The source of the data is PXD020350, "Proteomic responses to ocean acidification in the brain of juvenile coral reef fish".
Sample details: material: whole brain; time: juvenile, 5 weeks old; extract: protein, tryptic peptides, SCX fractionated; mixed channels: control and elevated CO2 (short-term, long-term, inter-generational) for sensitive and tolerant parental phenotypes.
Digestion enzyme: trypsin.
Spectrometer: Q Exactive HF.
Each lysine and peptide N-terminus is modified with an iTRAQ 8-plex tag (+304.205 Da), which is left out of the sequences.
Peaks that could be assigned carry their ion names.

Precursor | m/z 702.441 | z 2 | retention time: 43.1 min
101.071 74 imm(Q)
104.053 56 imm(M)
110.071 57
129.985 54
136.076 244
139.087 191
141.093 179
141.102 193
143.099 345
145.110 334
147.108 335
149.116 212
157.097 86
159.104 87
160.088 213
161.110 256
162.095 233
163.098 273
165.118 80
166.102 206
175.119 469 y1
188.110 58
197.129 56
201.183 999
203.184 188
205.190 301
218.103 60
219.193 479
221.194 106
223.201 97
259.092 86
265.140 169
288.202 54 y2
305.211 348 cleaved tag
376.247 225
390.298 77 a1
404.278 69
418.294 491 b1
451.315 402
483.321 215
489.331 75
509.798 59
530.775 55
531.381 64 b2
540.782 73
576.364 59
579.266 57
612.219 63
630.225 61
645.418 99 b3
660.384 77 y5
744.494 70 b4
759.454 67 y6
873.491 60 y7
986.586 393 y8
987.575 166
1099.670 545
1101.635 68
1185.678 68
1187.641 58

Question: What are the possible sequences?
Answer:
* LLNVLMQLR: 99%

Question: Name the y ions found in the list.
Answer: y1, y2, y5, y6, y7 and y8.

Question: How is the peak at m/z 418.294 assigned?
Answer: Peak m/z 418.294 -> b1: the first residue (L), charge 1+.

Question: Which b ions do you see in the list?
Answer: b1, b2, b3 and b4.

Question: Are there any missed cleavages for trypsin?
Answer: It has none.